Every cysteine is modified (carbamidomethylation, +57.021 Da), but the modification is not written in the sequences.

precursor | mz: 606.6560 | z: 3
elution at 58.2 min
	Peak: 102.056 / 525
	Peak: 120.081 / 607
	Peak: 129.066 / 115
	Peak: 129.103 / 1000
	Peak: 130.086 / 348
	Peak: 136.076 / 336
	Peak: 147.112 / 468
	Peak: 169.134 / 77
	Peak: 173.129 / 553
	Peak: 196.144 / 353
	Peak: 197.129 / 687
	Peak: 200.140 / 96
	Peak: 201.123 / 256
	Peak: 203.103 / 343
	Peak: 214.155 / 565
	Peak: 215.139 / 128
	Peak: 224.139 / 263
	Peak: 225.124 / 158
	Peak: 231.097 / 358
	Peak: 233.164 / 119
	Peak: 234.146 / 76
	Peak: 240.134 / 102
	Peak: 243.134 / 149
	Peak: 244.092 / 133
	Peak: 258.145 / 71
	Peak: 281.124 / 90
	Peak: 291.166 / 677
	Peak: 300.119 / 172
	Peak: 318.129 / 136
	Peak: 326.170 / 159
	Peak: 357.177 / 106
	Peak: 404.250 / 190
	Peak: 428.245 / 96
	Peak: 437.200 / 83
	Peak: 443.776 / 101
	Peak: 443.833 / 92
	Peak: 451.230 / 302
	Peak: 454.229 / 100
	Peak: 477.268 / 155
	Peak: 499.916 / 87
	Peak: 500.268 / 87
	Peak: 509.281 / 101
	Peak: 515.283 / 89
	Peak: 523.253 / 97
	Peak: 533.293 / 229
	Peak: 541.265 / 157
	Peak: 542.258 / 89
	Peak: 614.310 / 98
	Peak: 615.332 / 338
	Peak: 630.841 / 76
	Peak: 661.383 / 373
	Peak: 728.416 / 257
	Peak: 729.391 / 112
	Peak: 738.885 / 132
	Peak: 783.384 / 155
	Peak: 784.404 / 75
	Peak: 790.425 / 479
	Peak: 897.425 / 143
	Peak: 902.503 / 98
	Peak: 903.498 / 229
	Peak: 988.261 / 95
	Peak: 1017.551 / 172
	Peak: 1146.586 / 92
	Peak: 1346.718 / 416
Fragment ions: 147.112 is y1 | 234.146 is y2 | 291.166 is y3 | 404.250 is y4 | 533.293 is y5 | 661.383 is y6 | 790.425 is y7 | 903.498 is y8 | 1017.551 is y9 | 509.281 is y9²⁺ | 1146.586 is y10 | 1346.718 is y12 | 129.103 is y1-H2O | 130.086 is y1-NH3 | 515.283 is y5-H2O | 258.145 is y5-H2O²⁺ | 500.268 is y9-H2O²⁺ | 729.391 is y13-H2O²⁺ | 224.139 is b2-H2O | 225.124 is b2-NH3 | 326.170 is b3-NH3 | 454.229 is b4-H2O | 541.265 is b5-H2O | 783.384 is b7-H2O | 897.425 is b8-H2O | 784.404 is b14-NH3²⁺ | 214.155 is a2 | 173.129 is SL-CO internal | 197.129 is LT-H2O internal | 201.123 is SL internal | 203.103 is TE-CO internal | 215.139 is LT internal | 231.097 is TE internal | 243.134 is LE internal | 244.092 is EN internal | 300.119 is TES-H2O internal | 318.129 is TES internal | 357.177 is LEN internal | 102.056 is E immonium
Candidate peptides:
  QLTESLENLEKEIGSK - 0.99
Chemical formula: C77H132N20O30 | Calculated monoisotopic mass: 1816.9418 Da | Mass error: +2.4 ppm | From protein: Chromosome partition protein Smc (smc, A0A0B7GWL8) | Residues: 629-644 | Observed mass: 1816.946 Da | Order taken from the database: Q1-E4, S5-L6

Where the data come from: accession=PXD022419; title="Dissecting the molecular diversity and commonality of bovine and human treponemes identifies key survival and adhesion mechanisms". Recorded for this sample: material: cell pellet. The proteins were cleaved with trypsin. Instrument = Q Exactive.